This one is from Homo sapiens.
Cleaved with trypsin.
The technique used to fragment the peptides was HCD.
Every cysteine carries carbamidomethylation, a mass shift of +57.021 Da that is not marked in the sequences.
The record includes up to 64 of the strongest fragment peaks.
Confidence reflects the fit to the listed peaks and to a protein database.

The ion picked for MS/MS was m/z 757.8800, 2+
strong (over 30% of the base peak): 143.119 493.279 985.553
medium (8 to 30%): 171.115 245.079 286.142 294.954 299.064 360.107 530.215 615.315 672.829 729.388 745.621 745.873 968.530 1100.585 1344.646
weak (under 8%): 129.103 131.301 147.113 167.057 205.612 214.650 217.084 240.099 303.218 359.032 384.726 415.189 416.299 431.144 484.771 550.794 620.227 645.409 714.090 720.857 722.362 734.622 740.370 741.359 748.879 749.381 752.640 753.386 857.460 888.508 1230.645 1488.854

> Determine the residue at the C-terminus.
Lysine, written K.

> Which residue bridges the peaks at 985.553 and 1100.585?
That is a gap of 115.032, so it matches aspartate (D) (residue mass 115.027).

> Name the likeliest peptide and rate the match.
* AVDEDPENQTLRK [99%]

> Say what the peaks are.
985.55 is y8; 493.28 is y8^2; 143.12 is a2; 360.11 is int DED; 171.12 is b2; 672.83 is y11^2; 286.14 is b3; 530.22 is b5; 1344.65 is y11; 245.08 is int DE; 1100.59 is y9; 615.32 is y10^2; 968.53 is y8-17; 484.77 is y8-17^2; 303.22 is y2; 415.19 is b4; 722.36 is y12^2; 645.41 is y5; 550.79 is y9^2; 416.30 is y3; 748.88 is precursor-18^2; 147.11 is y1; 217.08 is int DE-28; 129.10 is y1-18

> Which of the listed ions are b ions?
b2, b3, b4 and b5.

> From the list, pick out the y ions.
y1, y2, y3, y5, y8, y9, y10, y11 and y12.

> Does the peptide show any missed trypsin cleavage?
Missed cleavage count: 1; located after R12.